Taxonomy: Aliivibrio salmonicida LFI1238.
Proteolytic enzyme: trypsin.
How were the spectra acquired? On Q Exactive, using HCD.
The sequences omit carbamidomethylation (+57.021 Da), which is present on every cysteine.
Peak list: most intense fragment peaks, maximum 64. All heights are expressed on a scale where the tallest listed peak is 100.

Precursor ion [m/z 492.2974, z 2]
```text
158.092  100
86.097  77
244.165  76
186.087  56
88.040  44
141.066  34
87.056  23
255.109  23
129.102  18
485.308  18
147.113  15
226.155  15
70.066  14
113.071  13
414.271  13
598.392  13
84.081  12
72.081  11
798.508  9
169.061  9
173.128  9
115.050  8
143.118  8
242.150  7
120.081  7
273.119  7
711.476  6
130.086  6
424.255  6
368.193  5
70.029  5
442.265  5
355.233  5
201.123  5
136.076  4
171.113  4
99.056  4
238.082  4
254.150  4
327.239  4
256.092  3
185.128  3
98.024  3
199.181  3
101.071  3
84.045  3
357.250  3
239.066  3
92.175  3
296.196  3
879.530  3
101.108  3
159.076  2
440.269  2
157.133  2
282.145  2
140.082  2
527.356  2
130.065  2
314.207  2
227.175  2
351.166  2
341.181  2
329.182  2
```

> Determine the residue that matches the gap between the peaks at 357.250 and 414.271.
The residue mass of glycine (G) is 57.021, which matches the gap of 57.021.

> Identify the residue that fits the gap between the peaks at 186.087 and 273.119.
The gap amounts to 87.032; the matching residue is serine (S) at residue mass 87.032.

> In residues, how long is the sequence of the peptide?
A total of 10 residues.

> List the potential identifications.
NASLLAGLPK
Confidence: 99%

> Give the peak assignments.
y1 (147.113), y2 (244.165), y3 (357.250), y4 (414.271), y5 (485.308), y6 (598.392), y7 (711.476), y8 (798.508), b2 (186.087), b3 (273.119), y1-H2O (129.102), y1-NH3 (130.086), y2-H2O (226.155), b2-NH3 (169.061), b3-H2O (255.109), b3-NH3 (256.092), b4-H2O (368.193), a1 (87.056), a2 (158.092), internal-AS-H2O (141.066), internal-GL-CO (143.118), internal-LA-CO (157.133), internal-AS (159.076), internal-GL (171.113), internal-SL-CO (173.128), internal-LA (185.128), internal-LL-CO (199.181), internal-SL (201.123), internal-LL (227.175), internal-LAG (242.150), internal-SLL-H2O (296.196), internal-SLL (314.207), internal-LLAG (355.233), Imm-P (70.066), Imm-K-NH3 (84.081), Imm-L/I (86.097), Imm-K (101.108)

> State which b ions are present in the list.
b2 and b3.

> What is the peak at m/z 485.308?
That peak, m/z 485.308, is y5: the last 5 residues (AGLPK), charge 1+.